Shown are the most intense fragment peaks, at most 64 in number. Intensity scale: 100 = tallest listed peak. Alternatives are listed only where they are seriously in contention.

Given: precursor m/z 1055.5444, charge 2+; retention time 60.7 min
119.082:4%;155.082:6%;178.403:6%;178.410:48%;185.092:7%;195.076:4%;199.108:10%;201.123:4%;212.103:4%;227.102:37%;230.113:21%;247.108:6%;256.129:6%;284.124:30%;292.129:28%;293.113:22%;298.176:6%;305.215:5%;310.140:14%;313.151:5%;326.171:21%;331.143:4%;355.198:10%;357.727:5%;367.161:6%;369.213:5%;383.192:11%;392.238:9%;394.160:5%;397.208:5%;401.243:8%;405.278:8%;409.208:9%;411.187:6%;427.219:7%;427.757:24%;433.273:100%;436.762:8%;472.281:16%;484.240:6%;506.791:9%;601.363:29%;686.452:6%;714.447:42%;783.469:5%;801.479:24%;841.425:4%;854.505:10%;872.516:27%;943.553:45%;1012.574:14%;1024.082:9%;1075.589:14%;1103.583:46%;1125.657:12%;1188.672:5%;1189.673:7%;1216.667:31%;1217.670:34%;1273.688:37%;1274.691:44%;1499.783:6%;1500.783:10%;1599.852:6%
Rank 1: [TMTpro]-QPALSAAC[Carbamidomethyl]LGPEVTTQY [almost certain]
Chemical formula: C86[13C]7H149N21[15N]2O30S
Calculated mass: 2109.0737 Da
Precursor mass error: +0.3 ppm
Protein match: Acylamino-acid-releasing enzyme (APEH, P13798)
Residues: 23-39
Organism: Homo sapiens
Neutral mass: 2109.074 Da
Fragment annotation: [(155.082, "int. GP"), (199.108, "int. PE-28"), (201.123, "int. LS"), (212.103, "int. TQ-18"), (227.102, "int. PE"), (230.113, "int. TQ"), (284.124, "int. GPE"), (292.129, "y2-18"), (293.113, "y2-17"), (305.215, "intact tag"), (310.140, "y2"), (326.171, "int. PEV"), (331.143, "int. C[Carbamidomethyl]LG"), (369.213, "int. PALS"), (383.192, "int. GPEV"), (394.160, "y3-17"), (397.208, "int. LGPE"), (405.278, "a1"), (411.187, "y3"), (427.219, "int. PEVT"), (433.273, "b1"), (601.363, "b3"), (686.452, "a4"), (714.447, "b4"), (783.469, "b5-18"), (801.479, "b5"), (854.505, "b6-18"), (872.516, "b6"), (943.553, "b7"), (1075.589, "a8"), (1103.583, "b8"), (1188.672, "a9"), (1189.673, "a9 isotope"), (1216.667, "b9"), (1217.670, "b9 isotope"), (1273.688, "b10"), (1274.691, "b10 isotope"), (1499.783, "b12"), (1500.783, "b12 isotope")]

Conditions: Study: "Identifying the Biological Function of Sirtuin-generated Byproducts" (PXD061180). The biological source of the sample is Homo sapiens. Recorded for this sample: strain: HCT116; material: cell lysate; extract: soluble fraction after 48-58 °C heat gradient; multiplexed treatments: water control, O-acetyl-ADP-ribose, ADP-ribose, nicotinamide, NAD, AMP (1 mM each). The peptides come from proteins digested with trypsin. Mass spectrometer: Orbitrap Fusion Lumos. Fragmentation method: HCD.